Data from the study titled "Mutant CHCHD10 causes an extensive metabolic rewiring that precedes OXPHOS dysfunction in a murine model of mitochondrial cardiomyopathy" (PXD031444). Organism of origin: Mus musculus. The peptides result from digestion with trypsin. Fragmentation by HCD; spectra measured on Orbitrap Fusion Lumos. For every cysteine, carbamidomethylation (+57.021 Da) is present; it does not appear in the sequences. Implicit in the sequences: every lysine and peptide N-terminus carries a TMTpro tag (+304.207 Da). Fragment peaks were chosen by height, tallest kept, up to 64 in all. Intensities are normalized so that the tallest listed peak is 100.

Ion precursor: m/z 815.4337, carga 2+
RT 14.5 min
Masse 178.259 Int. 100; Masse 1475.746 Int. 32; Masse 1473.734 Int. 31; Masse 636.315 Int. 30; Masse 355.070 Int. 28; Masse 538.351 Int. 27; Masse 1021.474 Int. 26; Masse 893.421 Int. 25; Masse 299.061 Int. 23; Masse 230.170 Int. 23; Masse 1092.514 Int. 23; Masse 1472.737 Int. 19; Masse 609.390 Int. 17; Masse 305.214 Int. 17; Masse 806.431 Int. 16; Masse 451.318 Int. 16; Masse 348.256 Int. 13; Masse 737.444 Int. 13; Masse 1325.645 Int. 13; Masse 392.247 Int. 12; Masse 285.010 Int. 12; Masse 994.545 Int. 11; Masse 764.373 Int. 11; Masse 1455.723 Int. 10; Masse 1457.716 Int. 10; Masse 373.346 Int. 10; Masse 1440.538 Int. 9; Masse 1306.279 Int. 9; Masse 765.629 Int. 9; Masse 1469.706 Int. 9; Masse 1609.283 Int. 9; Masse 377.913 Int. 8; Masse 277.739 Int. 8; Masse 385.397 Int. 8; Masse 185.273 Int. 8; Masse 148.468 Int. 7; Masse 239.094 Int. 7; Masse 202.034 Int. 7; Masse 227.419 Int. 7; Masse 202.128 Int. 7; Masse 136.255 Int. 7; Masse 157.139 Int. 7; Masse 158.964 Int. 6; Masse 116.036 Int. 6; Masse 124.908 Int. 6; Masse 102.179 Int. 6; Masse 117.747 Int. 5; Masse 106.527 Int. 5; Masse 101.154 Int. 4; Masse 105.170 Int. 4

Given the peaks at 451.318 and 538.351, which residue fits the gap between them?
Difference 87.033, in line with serine (S) (residue mass 87.032).

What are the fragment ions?
y1 +K 451.318 | y2 +S 538.351 | y3 +A 609.390 | y4 +Q 737.444 | y6 +QE 994.545 | b1 +S 392.247 | b3 +ED 636.315 | b4 +Q 764.373 | b5 +E 893.421 | b6 +Q 1021.474 | b7 +A 1092.514 | p-H2O^2+ 806.431 | tag ion 305.214

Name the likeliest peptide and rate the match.
#1 SEDQEQASK, probability 0.99

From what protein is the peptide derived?
Ankyrin-1 (Ank1, Q02357), residues 870 to 878.

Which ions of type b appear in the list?
b1, b3, b4, b5, b6 and b7.

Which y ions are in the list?
y1, y2, y3, y4 and y6.